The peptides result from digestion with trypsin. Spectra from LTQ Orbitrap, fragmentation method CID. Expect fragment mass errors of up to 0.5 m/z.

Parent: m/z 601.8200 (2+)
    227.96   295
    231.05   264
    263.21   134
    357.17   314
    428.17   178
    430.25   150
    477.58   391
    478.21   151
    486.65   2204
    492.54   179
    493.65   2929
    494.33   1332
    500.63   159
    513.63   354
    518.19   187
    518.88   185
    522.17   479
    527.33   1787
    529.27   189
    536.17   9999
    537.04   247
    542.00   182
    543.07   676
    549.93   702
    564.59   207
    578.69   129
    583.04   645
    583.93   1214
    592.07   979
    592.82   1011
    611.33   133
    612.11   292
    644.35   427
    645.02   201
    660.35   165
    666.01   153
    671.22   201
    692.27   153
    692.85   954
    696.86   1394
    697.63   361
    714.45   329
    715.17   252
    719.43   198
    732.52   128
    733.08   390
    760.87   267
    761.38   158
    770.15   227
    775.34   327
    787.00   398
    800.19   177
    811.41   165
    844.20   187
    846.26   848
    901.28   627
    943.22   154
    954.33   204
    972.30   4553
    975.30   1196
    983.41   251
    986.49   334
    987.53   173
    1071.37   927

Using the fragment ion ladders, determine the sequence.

Precursor record: m/z 601.8200 | charge 2+ | neutral mass 1201.625 Da.

y ions: C-terminus first, starting mass water plus a proton (19.018):
y2 231.05: +212.03 = a gap that may be D + P, or L/I + V (this step gives no order)
y 775.34: +544.29 = a stretch of undetermined residues
y 846.26: +70.92 = A
y 975.30: +129.04 = E
Between the last y ion and the whole peptide (MH+): 227.33 = a gap that may be A + R, or K/Q + V, or L/I + N (this step gives no order)

b series from the N-terminal end, starting value H+ (1.007):
b2 227.96: +226.95 = a gap that may be A + R, or K/Q + V, or L/I + N (this step gives no order)
b3 357.17: +129.21 = E
b 543.07: +185.90 = a gap that may be W, or A + D, or E + G, or S + V (this step gives no order)
b 671.22: +128.15 = K/Q
b 800.19: +128.97 = E
b 901.28: +101.09 = T
b 972.30: +71.02 = A
b 1071.37: +99.07 = V
Final b -> MH+ less water: 113.25 = L/I

Given the precursor mass, the b ion at 543.07 and the y ion at 775.34 break bonds that are 114.77 apart: D

Putting the steps together: (226.95 Da)EAD(K/Q)ETAVL. This is not a full sequence. Any L could be I.

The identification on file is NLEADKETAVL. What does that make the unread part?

226.95: NL, 227.127 by calculation
The peptide's calculated mass is 1201.619 Da.

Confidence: probable, 90%
Labelled peaks:
y2+ 231.05
y7+ 775.34
y8+ 846.26
y9+ 975.30
b2+ 227.96
b3+ 357.17
b5+ 543.07
b6+ 671.22
b7+ 800.19
b8+ 901.28
b9+ 972.30
b9++ 486.65
b10+ 1071.37
b10++ 536.17
b9-H2O+ 954.33
precursor-H2O++ 592.82